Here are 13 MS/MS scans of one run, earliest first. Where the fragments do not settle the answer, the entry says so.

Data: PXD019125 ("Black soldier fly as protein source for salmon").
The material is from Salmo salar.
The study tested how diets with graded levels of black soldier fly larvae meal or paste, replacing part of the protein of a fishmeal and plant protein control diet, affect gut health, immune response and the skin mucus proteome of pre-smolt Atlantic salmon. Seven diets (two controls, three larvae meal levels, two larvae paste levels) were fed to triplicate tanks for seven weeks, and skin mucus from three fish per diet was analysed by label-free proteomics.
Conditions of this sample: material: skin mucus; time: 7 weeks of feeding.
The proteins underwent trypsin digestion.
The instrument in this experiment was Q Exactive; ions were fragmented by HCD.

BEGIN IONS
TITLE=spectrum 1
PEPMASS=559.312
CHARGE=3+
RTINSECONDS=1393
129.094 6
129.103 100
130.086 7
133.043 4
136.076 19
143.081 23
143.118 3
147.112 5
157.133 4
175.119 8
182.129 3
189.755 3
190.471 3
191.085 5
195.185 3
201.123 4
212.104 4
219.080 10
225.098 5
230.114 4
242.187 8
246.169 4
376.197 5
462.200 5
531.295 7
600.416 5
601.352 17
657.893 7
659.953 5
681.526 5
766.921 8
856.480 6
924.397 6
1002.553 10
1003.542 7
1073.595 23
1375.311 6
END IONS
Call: AASMLKAEGSEIRLAK at M+1 (confidence 0.99)
Backbone bonds with an ion: 8 of 15 | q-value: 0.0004
Peak identities: 129.103 -> y1-H2O | 1073.595 -> y10 | 143.081 -> b2 | 601.352 -> y11^2 | 1002.553 -> y9 | 766.921 -> y14^2 | 657.893 -> y12^2 | 130.086 -> y1-NH3 | 856.480 -> y8-NH3 | 147.112 -> y1 | 600.416 -> y5 | 212.104 -> b3-H2O | 201.123 -> y2-NH3 | 230.114 -> b3

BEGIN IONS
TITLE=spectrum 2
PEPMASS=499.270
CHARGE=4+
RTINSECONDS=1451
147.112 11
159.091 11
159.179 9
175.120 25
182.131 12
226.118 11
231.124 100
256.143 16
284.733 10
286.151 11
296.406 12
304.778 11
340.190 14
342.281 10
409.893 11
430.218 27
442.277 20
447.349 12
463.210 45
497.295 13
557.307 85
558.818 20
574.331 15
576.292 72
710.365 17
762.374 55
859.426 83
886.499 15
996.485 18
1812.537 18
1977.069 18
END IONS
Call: RITADQALKHPWIC[+57.0215]QR at M+1 (confidence 0.99)
Backbone bonds with an ion: 8 of 15 | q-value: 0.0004
Peak identities: 557.307 -> b5 | 859.426 -> y6 | 576.292 -> y4 | 762.374 -> y5 | 463.210 -> y3 | 430.218 -> y6^2 | 175.120 -> y1 | 558.818 -> b10-H2O^2 | 442.277 -> b4 | 996.485 -> y7 | 710.365 -> y11-NH3^2 | 159.091 -> imm. W | 286.151 -> y2-NH3

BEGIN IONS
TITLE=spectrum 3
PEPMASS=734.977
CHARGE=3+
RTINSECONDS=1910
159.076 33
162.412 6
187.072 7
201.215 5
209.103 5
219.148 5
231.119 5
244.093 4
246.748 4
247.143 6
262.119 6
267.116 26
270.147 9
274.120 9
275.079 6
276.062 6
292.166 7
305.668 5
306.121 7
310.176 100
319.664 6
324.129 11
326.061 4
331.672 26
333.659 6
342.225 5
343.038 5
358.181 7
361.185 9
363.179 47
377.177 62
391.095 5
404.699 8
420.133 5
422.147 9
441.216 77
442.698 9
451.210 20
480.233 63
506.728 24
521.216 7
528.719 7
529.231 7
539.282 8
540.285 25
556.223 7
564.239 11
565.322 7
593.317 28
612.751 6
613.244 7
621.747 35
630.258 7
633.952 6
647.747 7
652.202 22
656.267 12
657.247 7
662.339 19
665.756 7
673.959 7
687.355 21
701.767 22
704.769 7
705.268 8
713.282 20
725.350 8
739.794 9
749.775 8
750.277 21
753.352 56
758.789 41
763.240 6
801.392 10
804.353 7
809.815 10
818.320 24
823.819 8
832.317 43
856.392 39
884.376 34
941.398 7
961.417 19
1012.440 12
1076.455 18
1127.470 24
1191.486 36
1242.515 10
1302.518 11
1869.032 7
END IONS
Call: DAHRLC[+57.0215]MQDDC[+57.0215]NFVMYK (confidence 0.75)
Peak identities: 310.176 -> y2 | 441.216 -> y3 | 480.233 -> b4 | 377.177 -> b6^2 | 753.352 -> b6 | 832.317 -> b13^2 | 758.789 -> b12^2 | 856.392 -> a7 | 1191.486 -> y9 | 621.747 -> b10^2 | 884.376 -> b7 | 159.076 -> a2 | 593.317 -> b5 | 540.285 -> y4 | 506.728 -> b8^2 | 1127.470 -> b9 | 701.767 -> b11^2 | 750.277 -> b12-NH3^2 | 687.355 -> y5 | 961.417 -> y7 | 1076.455 -> y8 | 1012.440 -> b8 | 564.239 -> b9^2 | 324.129 -> b3 | 1302.518 -> y10-NH3 | 1242.515 -> b10 | 801.392 -> y6 | 422.147 -> internal-C[+57.0215]NF | 361.185 -> internal-NFV | 274.120 -> internal-LC[+57.0215] | 442.698 -> b7^2 | 725.350 -> a6 | 823.819 -> b13-NH3^2 | 749.775 -> b12-H2O^2 | 292.166 -> y2-H2O | 613.244 -> b10-NH3^2 | 306.121 -> b3-H2O | 187.072 -> b2 | 565.322 -> a5 | 521.216 -> internal-C[+57.0215]NFV | 612.751 -> b10-H2O^2 | 262.119 -> internal-NF | 247.143 -> internal-FV | 275.079 -> internal-C[+57.0215]N | 209.103 -> internal-AH | 391.095 -> internal-DDC[+57.0215] | 219.148 -> internal-FV-CO | 244.093 -> internal-QD

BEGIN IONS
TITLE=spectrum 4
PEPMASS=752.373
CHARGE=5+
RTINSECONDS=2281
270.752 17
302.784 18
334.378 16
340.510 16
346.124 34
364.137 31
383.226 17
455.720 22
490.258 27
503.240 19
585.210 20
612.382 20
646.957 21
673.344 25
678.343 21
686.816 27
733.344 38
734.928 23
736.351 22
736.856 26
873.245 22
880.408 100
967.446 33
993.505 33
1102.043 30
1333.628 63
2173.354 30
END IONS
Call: MTMVPPRHYC[+57.0215]VVLNPVARDDQGQVLFDQSGQAK at M+1 (confidence 0.30); alternatively MTMVPPRHYC[+57.0215]VVLN[+0.9840]PVARDDQGQVLFDQSGQAK (confidence 0.20); alternatively MTMVPPRHYC[+57.0215]VVLNPVARDDQ[+0.9840]GQVLFDQSGQAK (confidence 0.05); alternatively MTMVPPRHYC[+57.0215]VVLNPVARDDQGQ[+0.9840]VLFDQSGQAK (confidence 0.05)
Either deamidation, or the instrument picked a heavier isotope.
Peak identities (top candidate): 880.408 -> y8 | 733.344 -> y7 | 346.124 -> b3-H2O | 993.505 -> y9 | 364.137 -> b3 | 686.816 -> b11^2 | 490.258 -> y5 | 736.856 -> b12^2 M+1 | 736.351 -> b12^2

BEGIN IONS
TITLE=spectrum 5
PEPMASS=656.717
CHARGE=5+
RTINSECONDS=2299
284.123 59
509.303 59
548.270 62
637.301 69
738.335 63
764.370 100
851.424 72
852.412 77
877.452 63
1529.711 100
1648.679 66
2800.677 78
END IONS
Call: IDSVHPDLIYSAC[+57.0215]WNRDGSQILTSC[+57.0215]KDK at M+1 (confidence 0.60)
Peak identities: 764.370 -> b7 | 851.424 -> y7 | 637.301 -> y5 | 738.335 -> y6 | 877.452 -> b8

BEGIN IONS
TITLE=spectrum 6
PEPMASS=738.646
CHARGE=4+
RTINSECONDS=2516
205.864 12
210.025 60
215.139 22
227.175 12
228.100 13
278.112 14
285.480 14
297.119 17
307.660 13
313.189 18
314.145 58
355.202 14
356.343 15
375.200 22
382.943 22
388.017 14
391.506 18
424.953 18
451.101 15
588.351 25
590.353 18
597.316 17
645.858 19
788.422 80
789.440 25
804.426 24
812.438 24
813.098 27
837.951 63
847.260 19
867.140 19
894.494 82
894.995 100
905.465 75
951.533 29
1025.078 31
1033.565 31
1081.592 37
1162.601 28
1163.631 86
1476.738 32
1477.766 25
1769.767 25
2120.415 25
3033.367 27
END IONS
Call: NAQLAQYNFILVVGEKEKTSETVNVR at M+1 (confidence 0.90)
Backbone bonds with an ion: 12 of 25 | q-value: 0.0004
Peak identities: 894.995 -> b16^2 | 894.494 -> y16^2 | 788.422 -> y14^2 | 905.465 -> y8 | 837.951 -> y15^2 | 314.145 -> b3 | 1081.592 -> y19^2 | 1476.738 -> y13 | 1033.565 -> y9 | 1162.601 -> y10 | 588.351 -> y5 | 804.426 -> y7 | 375.200 -> internal-NFI | 645.858 -> y11^2 | 313.189 -> internal-AQL | 297.119 -> b3-NH3 | 278.112 -> internal-YN | 227.175 -> internal-IL

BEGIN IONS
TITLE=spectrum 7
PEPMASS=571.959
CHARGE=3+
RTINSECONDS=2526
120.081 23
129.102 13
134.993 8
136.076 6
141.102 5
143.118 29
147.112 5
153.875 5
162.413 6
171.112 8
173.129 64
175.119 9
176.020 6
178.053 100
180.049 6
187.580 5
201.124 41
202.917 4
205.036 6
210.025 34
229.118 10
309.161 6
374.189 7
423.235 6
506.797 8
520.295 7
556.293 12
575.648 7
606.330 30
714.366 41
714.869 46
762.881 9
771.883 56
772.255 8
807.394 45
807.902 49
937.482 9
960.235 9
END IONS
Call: VADSEAERLSVFFSR at M+1 (confidence 0.90)
Backbone bonds with an ion: 6 of 14 | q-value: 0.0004
Peak identities: 771.883 -> y13^2 | 807.902 -> y14^2 M+1 | 714.869 -> y12^2 M+1 | 807.394 -> y14^2 | 714.366 -> y12^2 | 606.330 -> y10^2 | 143.118 -> a2 | 120.081 -> imm. F | 556.293 -> y4 | 762.881 -> y13-H2O^2 | 175.119 -> y1 | 171.112 -> b2

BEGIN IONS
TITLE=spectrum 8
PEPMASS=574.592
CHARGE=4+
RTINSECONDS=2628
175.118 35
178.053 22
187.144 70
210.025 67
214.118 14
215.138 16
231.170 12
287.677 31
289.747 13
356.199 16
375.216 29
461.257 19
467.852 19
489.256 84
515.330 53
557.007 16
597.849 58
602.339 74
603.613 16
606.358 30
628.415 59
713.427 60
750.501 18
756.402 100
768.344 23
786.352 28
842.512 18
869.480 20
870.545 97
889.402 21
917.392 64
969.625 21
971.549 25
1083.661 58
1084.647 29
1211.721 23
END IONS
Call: AFRNIPGITLQNVNKLNLLR at M+1 (confidence 0.99)
Backbone bonds with an ion: 12 of 19 | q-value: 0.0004
Peak identities: 756.402 -> b7 | 870.545 -> y7 | 489.256 -> b4 | 602.339 -> b5 | 187.144 -> internal-IT-CO | 713.427 -> y12^2 | 628.415 -> y5 | 597.849 -> y10-NH3^2 | 1083.661 -> y9 | 515.330 -> y4 | 175.118 -> y1 | 606.358 -> b11^2 | 375.216 -> b3 | 1211.721 -> y10 | 969.625 -> y8 | 461.257 -> a4 | 215.138 -> internal-IT | 214.118 -> internal-NV

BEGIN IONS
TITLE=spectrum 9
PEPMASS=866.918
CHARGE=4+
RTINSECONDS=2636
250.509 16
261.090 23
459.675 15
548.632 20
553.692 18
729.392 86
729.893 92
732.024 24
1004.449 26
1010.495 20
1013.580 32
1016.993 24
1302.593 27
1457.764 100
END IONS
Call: MVLWDHDYNKQSEMEVPEAFGPVRAVTEGK at M+2 (confidence 0.60)
Peak identities: 1457.764 -> y14 | 729.893 -> y14^2 M+1 | 729.392 -> y14^2 | 1013.580 -> y10 | 1302.593 -> b10 | 1016.993 -> y19^2 | 261.090 -> internal-EM | 1010.495 -> b26^3

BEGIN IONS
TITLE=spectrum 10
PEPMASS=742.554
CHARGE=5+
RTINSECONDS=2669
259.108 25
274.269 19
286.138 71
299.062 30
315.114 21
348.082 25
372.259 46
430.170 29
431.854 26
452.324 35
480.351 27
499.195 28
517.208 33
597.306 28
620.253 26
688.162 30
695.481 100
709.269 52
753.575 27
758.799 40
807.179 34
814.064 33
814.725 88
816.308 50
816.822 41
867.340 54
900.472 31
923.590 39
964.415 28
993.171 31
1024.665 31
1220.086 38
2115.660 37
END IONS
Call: EFGNSYWVADVPGC[+57.0215]SHEC[+57.0215]KDC[+57.0215]SVVDIPLIKPK at M+2 (confidence 0.60)
Peak identities: 695.481 -> y6 | 286.138 -> internal-VAD | 867.340 -> b7-NH3 | 372.259 -> y3 | 923.590 -> y8 | 1220.086 -> y21^2 | 452.324 -> internal-PLIK | 517.208 -> b5-H2O | 430.170 -> b4-H2O | 259.108 -> b2-H2O | 315.114 -> internal-PGC[+57.0215]

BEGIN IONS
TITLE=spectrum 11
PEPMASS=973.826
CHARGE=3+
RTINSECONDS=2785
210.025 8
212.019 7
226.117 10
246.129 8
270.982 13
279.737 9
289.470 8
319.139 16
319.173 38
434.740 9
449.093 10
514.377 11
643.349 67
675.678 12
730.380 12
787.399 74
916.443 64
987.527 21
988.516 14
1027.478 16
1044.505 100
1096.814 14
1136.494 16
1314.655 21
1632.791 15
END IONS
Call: IGDKPISFELSVGNFGNVQEGSPQVSGR at M+1 (confidence 0.90)
Backbone bonds with an ion: 9 of 27 | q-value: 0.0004
Peak identities: 1044.505 -> y10 | 787.399 -> y8 | 643.349 -> y6 | 916.443 -> y9 | 319.173 -> y3 | 1314.655 -> y13 | 987.527 -> b9 | 319.139 -> internal-GNF | 1027.478 -> y10-NH3 | 1632.791 -> y16 | 730.380 -> y7 | 226.117 -> internal-PQ

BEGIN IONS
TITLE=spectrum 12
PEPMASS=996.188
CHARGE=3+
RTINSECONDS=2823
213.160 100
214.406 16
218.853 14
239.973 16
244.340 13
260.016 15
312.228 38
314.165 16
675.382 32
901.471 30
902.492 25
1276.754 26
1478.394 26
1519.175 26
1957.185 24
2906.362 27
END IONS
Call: VLVINTGGTIGMTYHNNVLSPEPNAFVK at M+1 (confidence 0.55)
Peak identities: 213.160 -> b2 | 312.228 -> b3 | 675.382 -> y6 | 901.471 -> y8

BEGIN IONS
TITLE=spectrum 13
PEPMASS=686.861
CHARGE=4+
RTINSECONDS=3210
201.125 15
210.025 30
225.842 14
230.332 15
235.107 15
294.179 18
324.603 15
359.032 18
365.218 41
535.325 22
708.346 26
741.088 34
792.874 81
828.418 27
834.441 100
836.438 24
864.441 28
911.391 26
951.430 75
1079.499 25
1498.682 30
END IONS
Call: AARDFFNEKYGGLDVLINNAGIAFK at M+1 (confidence 0.90)
Backbone bonds with an ion: 7 of 24 | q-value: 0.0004
Peak identities: 834.441 -> y8 | 792.874 -> b14^2 | 951.430 -> b8 | 365.218 -> y3 | 708.346 -> b6 | 535.325 -> y5 | 294.179 -> y2